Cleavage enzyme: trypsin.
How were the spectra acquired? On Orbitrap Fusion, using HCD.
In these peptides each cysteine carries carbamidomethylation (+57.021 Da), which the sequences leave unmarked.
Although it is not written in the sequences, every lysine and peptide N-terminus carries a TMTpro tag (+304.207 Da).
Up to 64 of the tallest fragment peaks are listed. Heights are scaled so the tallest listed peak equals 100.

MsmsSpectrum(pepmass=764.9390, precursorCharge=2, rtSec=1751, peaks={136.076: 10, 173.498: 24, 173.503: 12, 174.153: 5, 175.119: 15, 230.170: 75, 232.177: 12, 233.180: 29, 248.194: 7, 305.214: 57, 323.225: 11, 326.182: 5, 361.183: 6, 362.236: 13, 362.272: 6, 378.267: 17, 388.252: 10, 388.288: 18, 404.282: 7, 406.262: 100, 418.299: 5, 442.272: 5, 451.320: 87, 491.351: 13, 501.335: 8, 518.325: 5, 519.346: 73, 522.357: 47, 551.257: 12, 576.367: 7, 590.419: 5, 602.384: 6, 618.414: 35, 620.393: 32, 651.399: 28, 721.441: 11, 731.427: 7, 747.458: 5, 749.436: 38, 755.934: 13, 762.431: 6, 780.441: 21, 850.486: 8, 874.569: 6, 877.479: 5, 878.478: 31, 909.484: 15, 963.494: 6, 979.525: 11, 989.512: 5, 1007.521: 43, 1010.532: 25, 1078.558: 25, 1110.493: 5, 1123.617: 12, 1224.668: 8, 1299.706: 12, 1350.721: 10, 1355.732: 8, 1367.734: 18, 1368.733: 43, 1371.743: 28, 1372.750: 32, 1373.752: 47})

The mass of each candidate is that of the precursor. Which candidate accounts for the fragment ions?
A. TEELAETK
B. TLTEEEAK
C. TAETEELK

B, sequence TLTEEEAK. Matching the b and y ions to the spectrum gives 4 for A, 14 for B and 4 for C.

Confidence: high, 99%
Explained peaks: intact tag = 305.214, a1 = 378.267, b1 = 406.262, y1 = 451.320, a2 = 491.351, b2-H2O = 501.335, b2 = 519.346, y2 = 522.357, b3-H2O = 602.384, b3 = 620.393, y3 = 651.399, a4 = 721.441, b4-H2O = 731.427, b4 = 749.436, p-H2O²⁺ = 755.934, y4-H2O = 762.431, y4 = 780.441, a5 = 850.486, b5 = 878.478, y5 = 909.484, a6 = 979.525, b6-H2O = 989.512, b6 = 1007.521, y6 = 1010.532, b7 = 1078.558, y7 = 1123.617